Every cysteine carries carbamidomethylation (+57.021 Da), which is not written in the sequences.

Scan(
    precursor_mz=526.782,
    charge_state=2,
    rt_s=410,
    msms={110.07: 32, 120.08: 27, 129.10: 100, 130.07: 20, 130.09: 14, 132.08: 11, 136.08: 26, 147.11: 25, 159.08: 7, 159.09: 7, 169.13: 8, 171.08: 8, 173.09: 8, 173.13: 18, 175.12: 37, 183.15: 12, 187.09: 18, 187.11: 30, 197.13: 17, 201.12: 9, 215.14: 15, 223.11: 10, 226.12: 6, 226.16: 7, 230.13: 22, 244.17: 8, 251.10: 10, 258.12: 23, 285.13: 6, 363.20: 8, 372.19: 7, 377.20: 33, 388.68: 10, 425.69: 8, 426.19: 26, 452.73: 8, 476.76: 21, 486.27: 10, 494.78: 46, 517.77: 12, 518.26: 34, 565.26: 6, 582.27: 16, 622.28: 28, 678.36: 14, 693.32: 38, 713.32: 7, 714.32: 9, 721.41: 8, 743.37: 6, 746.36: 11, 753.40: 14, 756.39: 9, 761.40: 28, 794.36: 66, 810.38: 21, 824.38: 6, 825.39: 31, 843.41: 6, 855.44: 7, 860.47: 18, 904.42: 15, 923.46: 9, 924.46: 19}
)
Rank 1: KVM[+15.9949]QEFVR
Assignment confidence: good
Elemental formula: C46H77N13O13S
Calculated mass: 1051.5485 Da
Backbone bonds with an ion: 4 of 7
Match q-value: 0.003
Neutral mass: 1051.549 Da
Residues whose order the peaks leave open: Q4-V7
Peak assignments: immonium F (120.08), y1 (175.12), prec-CH4SO++ (494.78), prec-NH3++ (518.26), y5 (678.36), y6-CH4SO (761.40), y6 (825.39), y7 (924.46)

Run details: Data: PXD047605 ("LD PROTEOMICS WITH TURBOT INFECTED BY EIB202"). Taxon: Scophthalmus maximus. Sample conditions: material: liver lipid droplets; time: 48 hours post-injection; treatment: PBS injection (control). Protein cleavage by trypsin. Recorded with HCD fragmentation (instrument: Q Exactive HF).